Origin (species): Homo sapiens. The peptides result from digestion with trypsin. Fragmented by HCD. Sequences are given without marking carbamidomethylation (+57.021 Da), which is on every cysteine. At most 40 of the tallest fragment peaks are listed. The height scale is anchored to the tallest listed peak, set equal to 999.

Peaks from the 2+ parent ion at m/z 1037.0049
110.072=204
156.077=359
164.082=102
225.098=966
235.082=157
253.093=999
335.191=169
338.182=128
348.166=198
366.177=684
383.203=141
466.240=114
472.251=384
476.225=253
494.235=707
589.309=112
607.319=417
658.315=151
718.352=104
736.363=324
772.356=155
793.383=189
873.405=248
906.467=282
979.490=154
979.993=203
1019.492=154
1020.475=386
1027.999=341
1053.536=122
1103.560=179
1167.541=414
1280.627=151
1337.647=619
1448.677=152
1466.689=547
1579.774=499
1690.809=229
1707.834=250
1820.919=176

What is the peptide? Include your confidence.
1. N[Deamidated]HLQLEGLFFTNGEHTSK | 0.99

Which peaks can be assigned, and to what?
y3: 335.191
y4: 472.251
y6: 658.315
y7: 772.356
y8: 873.405
y9: 1020.475
y10: 1167.541
y11: 1280.627
y12: 1337.647
y13: 1466.689
y14: 1579.774
y15: 1707.834
y16: 1820.919
y17^2: 979.490
b2: 253.093
b3: 366.177
b4: 494.235
b5: 607.319
b6: 736.363
b7: 793.383
b8: 906.467
b9: 1053.536
y13-H2O: 1448.677
y15-NH3: 1690.809
b2-H2O: 235.082
b3-H2O: 348.166
b4-H2O: 476.225
b5-H2O: 589.309
b6-H2O: 718.352
a2: 225.098
a3: 338.182
a4: 466.240
precursor-H2O^2: 1027.999
Imm-H: 110.072
y17^2 M+1: 979.993

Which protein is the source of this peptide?
Apolipoprotein B-100 (APOB, P04114), residues 3569 to 3586.

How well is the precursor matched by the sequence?
Referenced to the computed m/z of 1037.0054, the error is -0.5 ppm.

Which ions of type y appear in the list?
y3, y4, y6, y7, y8, y9, y10, y11, y12, y13, y14, y15, y16 and y17.